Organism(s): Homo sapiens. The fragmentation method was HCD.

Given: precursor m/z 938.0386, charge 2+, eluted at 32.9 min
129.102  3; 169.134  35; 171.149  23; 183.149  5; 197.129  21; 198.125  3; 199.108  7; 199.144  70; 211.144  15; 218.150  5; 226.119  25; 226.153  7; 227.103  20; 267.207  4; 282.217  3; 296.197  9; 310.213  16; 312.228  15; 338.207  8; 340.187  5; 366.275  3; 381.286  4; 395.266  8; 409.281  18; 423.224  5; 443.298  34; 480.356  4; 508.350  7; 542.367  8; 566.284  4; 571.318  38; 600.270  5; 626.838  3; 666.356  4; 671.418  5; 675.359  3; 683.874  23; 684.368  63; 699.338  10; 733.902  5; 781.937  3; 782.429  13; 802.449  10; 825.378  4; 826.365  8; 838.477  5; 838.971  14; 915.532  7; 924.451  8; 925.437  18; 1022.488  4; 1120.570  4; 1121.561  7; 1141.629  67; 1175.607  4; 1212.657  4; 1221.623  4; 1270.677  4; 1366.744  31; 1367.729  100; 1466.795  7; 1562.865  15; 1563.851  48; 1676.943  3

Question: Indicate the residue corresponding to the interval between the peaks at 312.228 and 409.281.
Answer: For a gap of 97.053, the match is proline (P), with residue mass 97.053.

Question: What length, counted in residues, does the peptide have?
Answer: Residues: 17.

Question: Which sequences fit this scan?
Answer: VVLPVPQ(deam)PEIMEVPKAK, probability 0.99

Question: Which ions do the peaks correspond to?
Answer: [(129.102, "y_1-18"), (169.134, "internal PV-28"), (171.149, "a_2"), (183.149, "internal LP-28"), (197.129, "internal PV"), (199.108, "internal PQ(deam)-28"), (199.144, "b_2"), (211.144, "internal LP"), (218.150, "y_2"), (226.153, "internal PK"), (227.103, "internal PQ(deam)"), (310.213, "internal VLP"), (312.228, "b_3"), (340.187, "internal PEI"), (381.286, "a_4"), (409.281, "b_4"), (423.224, "internal PVPQ(deam)"), (443.298, "y_4"), (480.356, "a_5"), (508.350, "b_5"), (542.367, "y_5"), (566.284, "internal PQ(deam)PEI"), (571.318, "y_10^2"), (600.270, "internal PEIME"), (626.838, "y_11-18^2"), (671.418, "y_6"), (675.359, "y_12-18^2"), (684.368, "y_12^2"), (699.338, "internal PEIMEV"), (733.902, "y_13^2"), (782.429, "y_14^2"), (802.449, "y_7"), (838.971, "y_15^2"), (915.532, "y_8"), (1141.629, "y_10"), (1270.677, "y_11"), (1367.729, "y_12"), (1466.795, "y_13"), (1563.851, "y_14"), (1676.943, "y_15")]

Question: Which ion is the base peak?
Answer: The peak at m/z 1367.729 is assigned to y_12, which represents the last 12 residues (PQPEIMEVPKAK), charge 1+.

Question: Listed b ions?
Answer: b2, b3, b4 and b5.

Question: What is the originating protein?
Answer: Beta-casein (CSN2, P05814), residues 89 to 105.